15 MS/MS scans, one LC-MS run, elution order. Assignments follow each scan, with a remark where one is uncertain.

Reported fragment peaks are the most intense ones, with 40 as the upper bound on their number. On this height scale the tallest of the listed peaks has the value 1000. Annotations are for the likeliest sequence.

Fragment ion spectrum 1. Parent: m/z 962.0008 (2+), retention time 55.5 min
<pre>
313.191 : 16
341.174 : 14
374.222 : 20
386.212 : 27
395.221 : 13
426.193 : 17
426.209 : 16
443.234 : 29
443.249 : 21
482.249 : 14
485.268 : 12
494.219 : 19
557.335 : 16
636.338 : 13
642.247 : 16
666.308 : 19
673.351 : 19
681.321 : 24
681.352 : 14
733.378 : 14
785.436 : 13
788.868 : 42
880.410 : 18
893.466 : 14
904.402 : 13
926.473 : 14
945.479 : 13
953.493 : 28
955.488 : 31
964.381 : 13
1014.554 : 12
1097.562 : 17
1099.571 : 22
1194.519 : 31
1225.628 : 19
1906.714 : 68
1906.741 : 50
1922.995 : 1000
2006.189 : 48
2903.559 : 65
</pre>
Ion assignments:
y4: 386.212
y5 +G: 443.234
y11: 1097.562
y18^2: 926.473
b9: 955.488
y5-NH3: 426.209
b7-NH3: 681.321
p-NH3^2: 953.493
p: 1922.995
Ranking: {"AQELANAKEPSDLIGPGGR": 0.85}
Theoretical neutral mass: 1921.9858 Da

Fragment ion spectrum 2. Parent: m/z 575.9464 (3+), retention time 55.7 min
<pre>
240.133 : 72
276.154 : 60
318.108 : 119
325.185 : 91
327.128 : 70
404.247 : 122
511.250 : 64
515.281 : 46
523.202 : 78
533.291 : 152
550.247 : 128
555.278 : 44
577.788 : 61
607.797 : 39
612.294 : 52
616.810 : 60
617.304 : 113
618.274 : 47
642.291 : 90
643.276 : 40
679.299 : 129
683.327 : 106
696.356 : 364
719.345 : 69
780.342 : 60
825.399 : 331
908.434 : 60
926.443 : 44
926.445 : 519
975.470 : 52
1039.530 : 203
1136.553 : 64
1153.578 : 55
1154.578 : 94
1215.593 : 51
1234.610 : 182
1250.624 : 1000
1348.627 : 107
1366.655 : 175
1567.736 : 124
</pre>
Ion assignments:
y2 +EK: 276.154
y3 +K: 404.247
y4 +E: 533.291
y5 +Y: 696.356
y6 +E: 825.399
y7 +T: 926.445
y8 +L: 1039.530
y9 +N: 1153.578
y10 +P: 1250.624
y11^2 +D: 683.327
y13 +MA: 1567.736
y4-H2O: 515.281
y7-H2O: 908.434
y9-NH3: 1136.553
y10-H2O^2: 616.810
y10-NH3^2: 617.304
y11-NH3: 1348.627
b14-H2O^2: 780.342
internal PNL: 325.185
internal DPN: 327.128
internal TEYE: 523.202
internal EYEK: 550.247
internal PNLTE: 555.278
y9 13C: 1154.578
Ranking: {"GVMADPNLTEYEKEK at M+2": 0.99}
Theoretical neutral mass: 1722.8135 Da

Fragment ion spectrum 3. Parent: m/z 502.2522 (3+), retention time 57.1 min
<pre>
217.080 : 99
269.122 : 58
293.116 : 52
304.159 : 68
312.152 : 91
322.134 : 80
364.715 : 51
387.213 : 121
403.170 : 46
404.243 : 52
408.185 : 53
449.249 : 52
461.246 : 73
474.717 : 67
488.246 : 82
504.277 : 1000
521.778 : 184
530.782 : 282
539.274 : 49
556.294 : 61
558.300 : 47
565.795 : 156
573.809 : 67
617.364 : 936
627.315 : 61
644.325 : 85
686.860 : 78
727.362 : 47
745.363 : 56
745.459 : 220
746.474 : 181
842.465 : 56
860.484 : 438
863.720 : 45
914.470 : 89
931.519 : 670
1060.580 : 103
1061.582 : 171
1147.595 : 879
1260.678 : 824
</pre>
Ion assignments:
y2 +ER: 304.159
y4 +TV: 504.277
y5 +L: 617.364
y6 +K: 745.459
y7 +D: 860.484
y8 +A: 931.519
y9 +E: 1060.580
y9^2: 530.782
y10 +S: 1147.595
y11 +L: 1260.678
y6-NH3^2: 364.715
y7-H2O: 842.465
y9-H2O^2: 521.778
y10-NH3^2: 565.795
y12-NH3^2: 686.860
a2: 217.080
Ranking: {"DELSEADKLTVER": 0.99}
Theoretical neutral mass: 1503.7417 Da

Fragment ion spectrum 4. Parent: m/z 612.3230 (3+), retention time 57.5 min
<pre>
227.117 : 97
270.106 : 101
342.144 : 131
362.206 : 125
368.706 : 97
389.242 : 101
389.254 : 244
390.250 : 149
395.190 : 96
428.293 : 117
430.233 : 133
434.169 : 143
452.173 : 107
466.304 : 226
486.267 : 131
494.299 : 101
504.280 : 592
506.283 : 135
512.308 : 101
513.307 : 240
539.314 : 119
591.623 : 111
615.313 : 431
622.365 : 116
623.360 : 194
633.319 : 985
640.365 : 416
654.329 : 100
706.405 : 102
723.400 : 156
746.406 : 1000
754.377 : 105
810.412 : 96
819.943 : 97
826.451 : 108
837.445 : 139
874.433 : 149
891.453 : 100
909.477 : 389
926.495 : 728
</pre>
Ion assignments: no ion series assigned
Ranking: none found

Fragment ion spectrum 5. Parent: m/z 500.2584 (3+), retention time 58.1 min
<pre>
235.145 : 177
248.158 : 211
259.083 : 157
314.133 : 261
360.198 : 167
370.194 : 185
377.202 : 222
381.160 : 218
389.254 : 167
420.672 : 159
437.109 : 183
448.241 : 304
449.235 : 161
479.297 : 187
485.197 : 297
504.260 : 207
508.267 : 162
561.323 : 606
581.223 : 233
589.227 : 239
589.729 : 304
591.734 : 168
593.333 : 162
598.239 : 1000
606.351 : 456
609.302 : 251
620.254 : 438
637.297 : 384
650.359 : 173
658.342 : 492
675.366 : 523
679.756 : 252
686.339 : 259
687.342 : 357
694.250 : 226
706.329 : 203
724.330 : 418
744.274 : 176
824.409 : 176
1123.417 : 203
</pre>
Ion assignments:
y2 +TK: 248.158
y3 +E: 377.202
y4 +A: 448.241
y5 +L: 561.323
y6 +N: 675.366
b4: 508.267
b5 +E: 637.297
b6 +S: 724.330
y6-NH3: 658.342
b6-H2O: 706.329
a5: 609.302
Ranking: {"KTMFESVNLAETK at M+1": 0.99}
Theoretical neutral mass: 1496.7545 Da

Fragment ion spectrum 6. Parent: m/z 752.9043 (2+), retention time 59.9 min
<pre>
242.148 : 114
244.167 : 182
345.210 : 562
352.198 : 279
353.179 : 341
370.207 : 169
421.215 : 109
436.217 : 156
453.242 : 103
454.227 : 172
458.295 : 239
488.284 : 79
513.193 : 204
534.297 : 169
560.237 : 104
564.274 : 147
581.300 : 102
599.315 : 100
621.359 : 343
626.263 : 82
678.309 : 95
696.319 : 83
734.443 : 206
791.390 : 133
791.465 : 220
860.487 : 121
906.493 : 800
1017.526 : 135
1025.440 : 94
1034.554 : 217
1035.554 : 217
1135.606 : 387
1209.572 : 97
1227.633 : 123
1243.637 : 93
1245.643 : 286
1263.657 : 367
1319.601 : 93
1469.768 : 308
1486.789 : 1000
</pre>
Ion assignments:
y2 +PK: 244.167
y3 +T: 345.210
y4 +I: 458.295
y5 +Y: 621.359
y6 +L: 734.443
y7 +G: 791.465
y8 +N[Deamidated]: 906.493
y9 +Q: 1034.554
y10 +T: 1135.606
y11 +Q: 1263.657
b2 +QI: 242.148
b3 +Q: 370.207
b5 +TQ: 599.315
y9-NH3: 1017.526
y11-H2O: 1245.643
b3-H2O: 352.198
b3-NH3: 353.179
b4-H2O: 453.242
b4-NH3: 454.227
b5-H2O: 581.300
b6-H2O: 696.319
b11-H2O: 1243.637
y9 13C: 1035.554
Ranking: {"QIQTQN[Deamidated]GLYITPK": 0.99}
Theoretical neutral mass: 1503.7933 Da

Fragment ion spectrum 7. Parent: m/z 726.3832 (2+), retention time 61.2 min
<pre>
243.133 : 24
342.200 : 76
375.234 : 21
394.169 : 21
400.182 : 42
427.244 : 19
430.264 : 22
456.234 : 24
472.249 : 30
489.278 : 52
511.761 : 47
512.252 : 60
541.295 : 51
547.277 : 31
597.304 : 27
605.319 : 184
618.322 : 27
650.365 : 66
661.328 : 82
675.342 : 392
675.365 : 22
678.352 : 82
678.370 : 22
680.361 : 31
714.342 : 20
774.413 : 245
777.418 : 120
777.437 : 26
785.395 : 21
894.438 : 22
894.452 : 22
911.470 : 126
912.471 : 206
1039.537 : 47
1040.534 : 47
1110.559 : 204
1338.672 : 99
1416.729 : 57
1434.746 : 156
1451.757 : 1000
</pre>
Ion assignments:
y3 +TVR: 375.234
y4 +N: 489.278
y5 +E: 618.322
y6 +G: 675.342
y7 +V: 774.413
y8 +H: 911.470
y8^2: 456.234
y9 +Q: 1039.537
y10 +A: 1110.559
y11^2 +V: 605.319
y12 +E: 1338.672
b2 +LE: 243.133
b3 +V: 342.200
b5 +AQ: 541.295
b6 +H: 678.352
b7 +V: 777.418
y4-NH3: 472.249
y8-NH3: 894.438
y9-NH3^2: 511.761
y10-NH3^2: 547.277
b6-NH3: 661.328
a6: 650.365
p: 1451.757
internal VGEN: 400.182
y9 13C: 1040.534
Ranking: {"LEVAQHVGENTVR": 0.99}
Theoretical neutral mass: 1450.7528 Da

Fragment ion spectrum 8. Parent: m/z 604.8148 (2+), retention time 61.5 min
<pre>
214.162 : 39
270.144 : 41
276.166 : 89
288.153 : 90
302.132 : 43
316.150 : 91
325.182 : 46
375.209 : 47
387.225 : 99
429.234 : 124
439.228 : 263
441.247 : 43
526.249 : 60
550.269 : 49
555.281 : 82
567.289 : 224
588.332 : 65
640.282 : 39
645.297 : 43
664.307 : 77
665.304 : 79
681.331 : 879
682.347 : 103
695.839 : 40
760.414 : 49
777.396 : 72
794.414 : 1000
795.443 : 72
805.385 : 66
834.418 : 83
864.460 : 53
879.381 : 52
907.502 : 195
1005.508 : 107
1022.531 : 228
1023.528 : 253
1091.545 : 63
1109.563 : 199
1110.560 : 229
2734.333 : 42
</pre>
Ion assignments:
y2 +TR: 276.166
y3 +Y: 439.228
y4 +Q: 567.289
y5 +N: 681.331
y6 +L: 794.414
y7 +L: 907.502
y8 +N[Deamidated]: 1022.531
y9 +S: 1109.563
y9^2: 555.281
b3 +VSN[Deamidated]: 302.132
y4-NH3: 550.269
y5-NH3: 664.307
y6-NH3: 777.396
y8-NH3: 1005.508
y9-H2O: 1091.545
internal SN[Deamidated]L: 316.150
internal SN[Deamidated]LL: 429.234
y8 13C: 1023.528
y9 13C: 1110.560
Ranking: {"VSN[Deamidated]LLNQYTR": 0.99}
Theoretical neutral mass: 1207.6197 Da

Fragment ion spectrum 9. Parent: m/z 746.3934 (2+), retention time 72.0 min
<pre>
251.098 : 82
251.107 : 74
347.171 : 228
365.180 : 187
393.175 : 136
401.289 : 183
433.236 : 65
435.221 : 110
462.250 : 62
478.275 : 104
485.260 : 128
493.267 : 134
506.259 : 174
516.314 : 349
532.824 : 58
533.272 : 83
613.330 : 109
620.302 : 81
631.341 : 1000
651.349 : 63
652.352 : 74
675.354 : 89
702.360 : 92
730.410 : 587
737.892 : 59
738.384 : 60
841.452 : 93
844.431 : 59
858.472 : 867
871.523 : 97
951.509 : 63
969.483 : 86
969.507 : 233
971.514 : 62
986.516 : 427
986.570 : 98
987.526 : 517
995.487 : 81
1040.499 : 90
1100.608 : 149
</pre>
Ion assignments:
y3 +ILR: 401.289
y4 +D: 516.314
y5 +N[Deamidated]: 631.341
y6 +V: 730.410
y7 +Q: 858.472
y8 +Q: 986.516
y11^2 +SYL: 675.354
b4: 393.175
b5 +L: 506.259
y5-H2O: 613.330
y7-NH3: 841.452
y8-NH3: 969.507
y8-NH3^2: 485.260
y12-NH3^2: 702.360
b8-NH3: 844.431
a4: 365.180
p-NH3^2: 737.892
internal ASYL: 435.221
internal YLQQ: 533.272
y8 13C: 987.526
Ranking: {"AASYLQQVN[Deamidated]DILR": 0.99}
Theoretical neutral mass: 1490.7729 Da

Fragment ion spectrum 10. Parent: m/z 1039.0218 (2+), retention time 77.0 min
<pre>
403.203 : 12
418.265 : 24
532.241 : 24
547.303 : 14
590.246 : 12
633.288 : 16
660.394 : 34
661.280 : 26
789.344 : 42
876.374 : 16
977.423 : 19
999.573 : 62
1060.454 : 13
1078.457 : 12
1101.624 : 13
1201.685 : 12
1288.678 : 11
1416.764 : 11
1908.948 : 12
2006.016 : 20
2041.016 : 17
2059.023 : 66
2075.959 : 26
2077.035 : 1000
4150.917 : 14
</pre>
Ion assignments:
y4: 418.265
y5 +E: 547.303
y6 +L: 660.394
y9 +PEI: 999.573
y11 +TT: 1201.685
y12 +S: 1288.678
y13 +Q: 1416.764
y17: 1908.948
y18 +P: 2006.016
b4: 403.203
b5 +E: 532.241
b6 +E: 661.280
b7 +Q: 789.344
b8 +S: 876.374
b9 +T: 977.423
b10 +T: 1078.457
b10-H2O: 1060.454
a6: 633.288
p: 2077.035
internal PSFEE: 590.246
Ranking: {"APSFEEQSTTPEILETGIK": 0.99}
Theoretical neutral mass: 2076.0263 Da

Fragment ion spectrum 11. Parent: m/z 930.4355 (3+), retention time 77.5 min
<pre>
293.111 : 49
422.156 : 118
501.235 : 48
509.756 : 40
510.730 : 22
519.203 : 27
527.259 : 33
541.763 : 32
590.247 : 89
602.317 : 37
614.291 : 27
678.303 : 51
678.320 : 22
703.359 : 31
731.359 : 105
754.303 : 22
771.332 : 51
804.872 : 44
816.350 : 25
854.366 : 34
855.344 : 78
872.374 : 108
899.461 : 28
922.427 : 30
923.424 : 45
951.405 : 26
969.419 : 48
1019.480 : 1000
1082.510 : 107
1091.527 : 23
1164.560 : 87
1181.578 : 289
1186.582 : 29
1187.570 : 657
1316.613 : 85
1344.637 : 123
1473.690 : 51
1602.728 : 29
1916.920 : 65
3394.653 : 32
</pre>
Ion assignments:
y7: 678.303
y9 +PF: 922.427
y10 +P: 1019.480
y12 +PA: 1187.570
y13 +E: 1316.613
b5: 527.259
b7 +DE: 771.332
b8 +T: 872.374
b9 +P: 969.419
b10 +L: 1082.510
b11 +V: 1181.578
b12 +Y: 1344.637
b13 +E: 1473.690
b14 +E: 1602.728
y10-H2O^2: 501.235
b7-NH3: 754.303
b8-H2O: 854.366
b8-NH3: 855.344
b11-NH3: 1164.560
internal YE: 293.111
internal YEE: 422.156
internal PLVYE: 602.317
internal PPFSGQ: 614.291
internal PLVYEE: 731.359
Ranking: {"INANNDETPLVYEEPAPPFSGQSN[Deamidated]GK": 0.80}

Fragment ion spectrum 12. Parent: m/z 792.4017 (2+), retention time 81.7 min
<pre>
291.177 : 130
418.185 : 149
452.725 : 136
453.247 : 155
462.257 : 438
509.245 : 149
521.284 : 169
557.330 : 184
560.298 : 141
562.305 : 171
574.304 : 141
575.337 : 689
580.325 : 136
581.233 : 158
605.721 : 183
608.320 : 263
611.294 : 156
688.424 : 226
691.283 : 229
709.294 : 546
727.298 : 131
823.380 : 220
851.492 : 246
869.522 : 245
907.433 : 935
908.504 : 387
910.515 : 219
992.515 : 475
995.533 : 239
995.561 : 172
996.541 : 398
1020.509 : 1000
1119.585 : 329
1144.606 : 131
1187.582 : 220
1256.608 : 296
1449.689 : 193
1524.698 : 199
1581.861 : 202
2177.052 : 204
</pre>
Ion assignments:
y4: 462.257
y5 +L: 575.337
y6 +L: 688.424
y7 +Y: 851.492
y8 +G: 908.504
y9 +S: 995.533
y11 +C[Carbamidomethyl]T: 1256.608
y5-H2O: 557.330
Ranking: {"DIVC[Carbamidomethyl]TSGYLLSLDK": 0.99}
Theoretical neutral mass: 1582.7913 Da

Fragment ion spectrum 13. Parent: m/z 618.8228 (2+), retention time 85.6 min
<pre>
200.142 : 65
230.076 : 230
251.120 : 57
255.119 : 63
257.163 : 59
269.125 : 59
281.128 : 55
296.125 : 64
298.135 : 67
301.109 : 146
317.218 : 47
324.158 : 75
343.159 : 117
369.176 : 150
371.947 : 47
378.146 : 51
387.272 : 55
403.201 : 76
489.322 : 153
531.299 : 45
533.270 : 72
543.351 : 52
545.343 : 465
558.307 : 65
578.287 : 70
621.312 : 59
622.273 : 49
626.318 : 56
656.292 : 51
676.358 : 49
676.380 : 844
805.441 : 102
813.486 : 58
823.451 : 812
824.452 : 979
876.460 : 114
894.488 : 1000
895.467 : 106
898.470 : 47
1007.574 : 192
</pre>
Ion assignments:
y3 +LVR: 387.272
y5 +GT: 545.343
y6 +M: 676.380
y7 +F: 823.451
y8 +A: 894.488
y9 +I: 1007.574
b2 +NN[Deamidated]: 230.076
b3 +I: 343.159
y2-NH3: 257.163
y7-H2O: 805.441
internal MGTL: 403.201
Ranking: {"NN[Deamidated]IAFMGTLVR": 0.60, "N[Deamidated]NIAFMGTLVR": 0.40}
Too few site-determining ions to place the modification firmly.

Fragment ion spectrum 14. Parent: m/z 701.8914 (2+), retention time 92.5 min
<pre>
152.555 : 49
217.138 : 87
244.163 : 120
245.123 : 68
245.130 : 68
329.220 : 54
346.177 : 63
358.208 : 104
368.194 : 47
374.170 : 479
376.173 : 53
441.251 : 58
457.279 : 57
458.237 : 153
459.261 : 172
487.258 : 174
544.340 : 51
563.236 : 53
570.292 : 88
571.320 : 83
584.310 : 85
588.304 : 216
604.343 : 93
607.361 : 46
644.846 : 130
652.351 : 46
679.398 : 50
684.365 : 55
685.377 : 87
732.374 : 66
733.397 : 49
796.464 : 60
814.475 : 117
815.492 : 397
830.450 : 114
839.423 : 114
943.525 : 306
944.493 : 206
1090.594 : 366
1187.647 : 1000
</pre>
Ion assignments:
y2 +PK: 244.163
y3 +N: 358.208
y4 +V: 457.279
y5 +F: 604.343
y7 +LP: 814.475
y8 +E: 943.525
y9 +F: 1090.594
y10 +P: 1187.647
y11^2 +T: 644.846
b4: 459.261
b5 +E: 588.304
y6-NH3: 684.365
b4-H2O: 441.251
b5-H2O: 570.292
internal PF: 245.130
internal TPF: 346.177
internal PFE: 374.170
internal PFVN: 458.237
internal PFEL: 487.258
internal PFELP: 584.310
Ranking: {"ITPFELPFVNPK at M+1": 0.99}
Theoretical neutral mass: 1400.7704 Da

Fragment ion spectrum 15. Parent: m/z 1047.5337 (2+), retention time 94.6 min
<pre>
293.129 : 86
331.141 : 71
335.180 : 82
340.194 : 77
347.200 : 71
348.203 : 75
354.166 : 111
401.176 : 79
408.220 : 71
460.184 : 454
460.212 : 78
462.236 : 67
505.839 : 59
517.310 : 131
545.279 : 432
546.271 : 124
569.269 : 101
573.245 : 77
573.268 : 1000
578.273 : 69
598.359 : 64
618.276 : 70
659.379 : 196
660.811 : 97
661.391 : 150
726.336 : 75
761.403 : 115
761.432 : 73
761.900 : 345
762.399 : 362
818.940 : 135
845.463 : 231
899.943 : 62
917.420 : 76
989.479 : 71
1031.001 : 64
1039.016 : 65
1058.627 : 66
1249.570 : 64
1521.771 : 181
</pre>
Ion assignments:
y3 +TAR: 347.200
y5 +GI: 517.310
y7 +AA: 659.379
y8 +W: 845.463
y14: 1521.771
y14^2: 761.403
b3 +AMQ: 331.141
b4 +E: 460.184
b5 +I: 573.268
p-NH3^2: 1039.016
internal M[Oxidation]LVW: 546.271
Ranking: {"AMQEIPYGM[Oxidation]LVWAAGITAR": 0.90}
Theoretical neutral mass: 2093.0438 Da

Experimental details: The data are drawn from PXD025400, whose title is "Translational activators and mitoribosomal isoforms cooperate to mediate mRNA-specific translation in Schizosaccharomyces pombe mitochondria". Sample: Schizosaccharomyces pombe 927. Anti-cMyc immunoprecipitation from mitochondria (Mg2+), short SDS-PAGE migration, Coomassie staining, in-gel trypsin digestion; nanoElute C18 Aurora column 100 min gradient, timsTOF Pro PASEF DDA, m/z 100-1700. Digestion: trypsin. The experiment used timsTOF Pro as its mass spectrometer.